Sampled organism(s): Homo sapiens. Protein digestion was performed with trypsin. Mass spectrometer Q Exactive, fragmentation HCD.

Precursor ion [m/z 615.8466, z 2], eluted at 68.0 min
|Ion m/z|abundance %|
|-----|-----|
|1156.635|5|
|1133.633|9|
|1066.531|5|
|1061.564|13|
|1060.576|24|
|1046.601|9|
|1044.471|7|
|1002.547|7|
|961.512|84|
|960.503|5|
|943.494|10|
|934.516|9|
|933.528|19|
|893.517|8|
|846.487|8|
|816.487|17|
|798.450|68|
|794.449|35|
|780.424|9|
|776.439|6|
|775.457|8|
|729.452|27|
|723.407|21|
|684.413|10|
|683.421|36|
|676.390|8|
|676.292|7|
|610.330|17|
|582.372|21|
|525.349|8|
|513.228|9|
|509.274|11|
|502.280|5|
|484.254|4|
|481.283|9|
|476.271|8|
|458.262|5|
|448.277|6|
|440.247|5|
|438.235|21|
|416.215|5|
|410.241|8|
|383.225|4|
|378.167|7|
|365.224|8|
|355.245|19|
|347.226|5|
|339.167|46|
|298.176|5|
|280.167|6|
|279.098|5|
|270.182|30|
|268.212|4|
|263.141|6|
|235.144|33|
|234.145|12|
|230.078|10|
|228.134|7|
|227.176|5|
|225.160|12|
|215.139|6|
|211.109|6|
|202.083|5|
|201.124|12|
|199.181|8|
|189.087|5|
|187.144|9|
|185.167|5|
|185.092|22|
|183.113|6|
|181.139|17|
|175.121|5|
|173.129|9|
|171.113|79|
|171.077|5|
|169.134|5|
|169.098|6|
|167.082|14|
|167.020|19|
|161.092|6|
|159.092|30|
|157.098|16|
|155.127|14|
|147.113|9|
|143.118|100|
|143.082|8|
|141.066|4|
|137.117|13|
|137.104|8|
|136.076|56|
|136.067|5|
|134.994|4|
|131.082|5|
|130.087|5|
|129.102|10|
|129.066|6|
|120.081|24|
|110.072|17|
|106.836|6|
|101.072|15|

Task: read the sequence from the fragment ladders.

The precursor at m/z 615.8466, charge 2+, has a neutral mass of 1229.679 Da.

Take water plus a proton (19.018) as the start and read the y series from the C-terminus:
y1 155.127: +136.109 = K(+8.01)
y2 268.212: +113.085 = L/I
y3 355.245: +87.033 = S
y5 525.349: +170.104 = tentatively A + V, or G + L/I, order unknown
y6 582.372: +57.023 = G
y7 683.421: +101.049 = T
y8 798.450: +115.029 = D
y9 961.512: +163.062 = Y
y10 1060.576: +99.064 = V
Last y ion to MH+: 170.11 = tentatively A + V, or G + L/I, order unknown

b-ion ladder, read starting at the N-terminus, from a single proton (1.007):
b2 171.113: +170.106 = tentatively A + V, or G + L/I, order unknown
b3 270.182: +99.069 = V

These singly charged ions give only part of the sequence: [170.106 Da]VYDTG[170.104 Da]SLK(+8). Read L as L or I.

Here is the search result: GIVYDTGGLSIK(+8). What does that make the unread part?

The gap of 170.106 is GI, calculated 170.106.
The gap of 170.104 is GL, calculated 170.106.
The peptide's calculated mass is 1229.675 Da.

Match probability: 99%
Ions assigned:
y1: 155.127
y2: 268.212
y3: 355.245
y5: 525.349
y6: 582.372
y7: 683.421
y8: 798.450
y9: 961.512
y10: 1060.576
b2: 171.113
b3: 270.182
y1-H2O: 137.117
y9-H2O: 943.494
y11-NH3: 1156.635
a2: 143.118
GGL internal: 228.134
VYD internal: 378.167
imm. Y: 136.076